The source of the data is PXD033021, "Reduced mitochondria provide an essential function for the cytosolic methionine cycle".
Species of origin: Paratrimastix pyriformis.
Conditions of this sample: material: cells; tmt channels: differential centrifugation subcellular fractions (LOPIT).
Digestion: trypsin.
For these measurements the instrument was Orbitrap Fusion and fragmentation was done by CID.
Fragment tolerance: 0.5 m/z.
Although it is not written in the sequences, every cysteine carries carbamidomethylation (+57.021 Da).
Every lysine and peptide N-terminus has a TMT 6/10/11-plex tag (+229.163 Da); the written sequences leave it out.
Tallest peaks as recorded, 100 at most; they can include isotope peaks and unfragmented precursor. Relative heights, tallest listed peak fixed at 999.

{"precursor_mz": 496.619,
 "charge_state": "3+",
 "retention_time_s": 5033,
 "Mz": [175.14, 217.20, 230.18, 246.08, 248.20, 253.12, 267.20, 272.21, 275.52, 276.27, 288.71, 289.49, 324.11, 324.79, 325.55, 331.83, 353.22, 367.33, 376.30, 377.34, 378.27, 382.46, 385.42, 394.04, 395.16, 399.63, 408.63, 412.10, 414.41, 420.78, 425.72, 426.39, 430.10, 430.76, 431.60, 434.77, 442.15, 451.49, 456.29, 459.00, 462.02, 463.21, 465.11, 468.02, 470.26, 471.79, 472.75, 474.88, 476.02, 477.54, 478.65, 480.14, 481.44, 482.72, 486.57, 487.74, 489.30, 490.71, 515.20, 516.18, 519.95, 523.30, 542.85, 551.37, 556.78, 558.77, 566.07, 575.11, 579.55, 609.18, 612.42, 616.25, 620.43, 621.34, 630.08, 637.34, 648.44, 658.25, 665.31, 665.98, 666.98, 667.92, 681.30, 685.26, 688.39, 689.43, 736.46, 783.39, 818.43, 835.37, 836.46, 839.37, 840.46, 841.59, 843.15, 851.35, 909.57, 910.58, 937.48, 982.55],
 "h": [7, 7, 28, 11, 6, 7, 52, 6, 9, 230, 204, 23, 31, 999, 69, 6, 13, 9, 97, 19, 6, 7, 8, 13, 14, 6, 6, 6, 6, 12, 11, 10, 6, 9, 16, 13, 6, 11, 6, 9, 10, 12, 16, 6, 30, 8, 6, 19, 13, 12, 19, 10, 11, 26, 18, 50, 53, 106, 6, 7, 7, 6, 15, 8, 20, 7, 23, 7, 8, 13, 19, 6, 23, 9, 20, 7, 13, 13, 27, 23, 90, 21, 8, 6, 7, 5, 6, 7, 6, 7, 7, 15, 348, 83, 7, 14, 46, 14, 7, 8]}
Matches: {"FRDGYMIK": 0.99}
Theoretical neutral mass: 1486.8372 Da | Backbone bonds with an ion: 4 of 7 | Protein's organism: Paratrimastix pyriformis | Observed mass: 1486.835 Da | Residues the ladder does not order: F1-R2, G4-M6
Peak annotations:
267.20,b2++
324.79,b3++
376.30,y1
377.34,y1 13C
489.30,y2
490.71,p-H2O+++
840.46,y5
841.59,y5 13C